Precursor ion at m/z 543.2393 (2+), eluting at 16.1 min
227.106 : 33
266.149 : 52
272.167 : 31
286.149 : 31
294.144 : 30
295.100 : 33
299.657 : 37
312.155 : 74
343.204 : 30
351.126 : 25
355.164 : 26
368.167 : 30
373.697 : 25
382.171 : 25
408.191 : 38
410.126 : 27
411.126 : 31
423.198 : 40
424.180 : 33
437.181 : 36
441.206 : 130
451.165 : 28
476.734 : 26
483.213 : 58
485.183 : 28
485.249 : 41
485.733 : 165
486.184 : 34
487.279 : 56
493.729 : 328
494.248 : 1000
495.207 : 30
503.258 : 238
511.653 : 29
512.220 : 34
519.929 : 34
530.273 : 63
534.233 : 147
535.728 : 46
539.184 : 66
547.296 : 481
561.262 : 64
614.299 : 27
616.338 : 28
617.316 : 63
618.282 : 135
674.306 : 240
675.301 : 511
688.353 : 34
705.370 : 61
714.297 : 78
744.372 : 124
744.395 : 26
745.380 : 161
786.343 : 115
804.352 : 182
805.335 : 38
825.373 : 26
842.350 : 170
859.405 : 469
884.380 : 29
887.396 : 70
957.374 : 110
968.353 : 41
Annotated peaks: y4 (547.296) | y5 +S(ph) (714.297) | y7 +GA (842.350) | y8 +D (957.374) | b5 (539.184) | y2-NH3 (286.149) | y4-NH3 (530.273) | y7-H3PO4 (744.372) | y8-H3PO4 (859.405) | b4-NH3 (355.164) | b5-H3PO4 (441.206) | p-H3PO4^2+ (494.248) | p-H2O^2+ (534.233)
Match: KDGAS(ph)PFQR
Reliability: 0.99
Other candidates: none
PTMs: phosphorylation on S5; Formula: C43H69N14O17P; Precursor mass error: -5.7 ppm; Intensity explained: 44%; Backbone bonds with an ion: 4 of 8; Source protein: Histone-lysine N-methyltransferase 2C (KMT2C, Q8NEZ4); Protein's organism: Homo sapiens; Stretches of unproven order: G3-A4, P6-R9

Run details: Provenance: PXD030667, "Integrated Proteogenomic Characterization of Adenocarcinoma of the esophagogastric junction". In terms of species, the sample is from Homo sapiens. The peptides result from digestion with trypsin. The mass spectrometer used for acquisition was autoflex.